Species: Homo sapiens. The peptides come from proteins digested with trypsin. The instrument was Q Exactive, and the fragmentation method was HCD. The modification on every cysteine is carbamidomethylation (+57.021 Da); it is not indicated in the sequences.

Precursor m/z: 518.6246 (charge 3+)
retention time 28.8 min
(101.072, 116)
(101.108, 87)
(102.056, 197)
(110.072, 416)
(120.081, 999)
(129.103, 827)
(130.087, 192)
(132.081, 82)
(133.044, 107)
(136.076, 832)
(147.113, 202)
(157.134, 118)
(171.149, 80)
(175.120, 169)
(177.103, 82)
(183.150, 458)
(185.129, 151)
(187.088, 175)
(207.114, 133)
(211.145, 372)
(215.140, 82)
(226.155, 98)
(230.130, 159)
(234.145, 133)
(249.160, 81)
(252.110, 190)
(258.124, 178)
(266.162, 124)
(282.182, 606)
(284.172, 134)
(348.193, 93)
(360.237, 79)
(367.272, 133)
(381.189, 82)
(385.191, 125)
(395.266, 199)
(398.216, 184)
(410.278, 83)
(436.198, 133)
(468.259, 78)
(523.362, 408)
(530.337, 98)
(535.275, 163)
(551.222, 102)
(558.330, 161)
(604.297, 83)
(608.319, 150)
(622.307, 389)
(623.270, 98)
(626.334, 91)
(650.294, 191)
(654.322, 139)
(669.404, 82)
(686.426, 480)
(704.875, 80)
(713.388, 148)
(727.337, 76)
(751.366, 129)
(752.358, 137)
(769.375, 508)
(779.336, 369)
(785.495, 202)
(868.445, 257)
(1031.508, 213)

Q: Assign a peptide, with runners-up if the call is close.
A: KPLALYVFSHNHK
Match confidence: 0.99
Other contenders: -

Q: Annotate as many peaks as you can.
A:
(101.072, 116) unknown
(101.108, 87) a(1)
(102.056, 197) unknown
(110.072, 416) imm(H)
(120.081, 999) imm(F)
(129.103, 827) y(1)-H2O
(130.087, 192) y(1)-NH3
(132.081, 82) unknown
(133.044, 107) unknown
(136.076, 832) imm(Y)
(147.113, 202) y(1)
(157.134, 118) internal LA-CO
(171.149, 80) unknown
(175.120, 169) unknown
(177.103, 82) unknown
(183.150, 458) internal PL-CO
(185.129, 151) internal LA
(187.088, 175) unknown
(207.114, 133) unknown
(211.145, 372) internal PL
(215.140, 82) unknown
(226.155, 98) b(2)
(230.130, 159) unknown
(234.145, 133) unknown
(249.160, 81) unknown
(252.110, 190) internal HN
(258.124, 178) unknown
(266.162, 124) y(2)-H2O
(282.182, 606) internal PLA
(284.172, 134) y(2)
(348.193, 93) internal ALY
(360.237, 79) unknown
(367.272, 133) unknown
(381.189, 82) y(3)-NH3
(385.191, 125) y(6)++
(395.266, 199) internal PLAL
(398.216, 184) y(3)
(410.278, 83) b(4)
(436.198, 133) unknown
(468.259, 78) unknown
(523.362, 408) b(5)
(530.337, 98) unknown
(535.275, 163) y(4)
(551.222, 102) unknown
(558.330, 161) internal PLALY
(604.297, 83) y(5)-H2O
(608.319, 150) y(10)++
(622.307, 389) y(5)
(623.270, 98) unknown
(626.334, 91) unknown
(650.294, 191) unknown
(654.322, 139) unknown
(669.404, 82) b(6)-NH3
(686.426, 480) b(6)
(704.875, 80) y(12)-NH3++
(713.388, 148) y(12)++
(727.337, 76) unknown
(751.366, 129) y(6)-H2O
(752.358, 137) unknown
(769.375, 508) y(6)
(779.336, 369) unknown
(785.495, 202) b(7)
(868.445, 257) y(7)
(1031.508, 213) y(8)

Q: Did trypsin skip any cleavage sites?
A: No missed sites.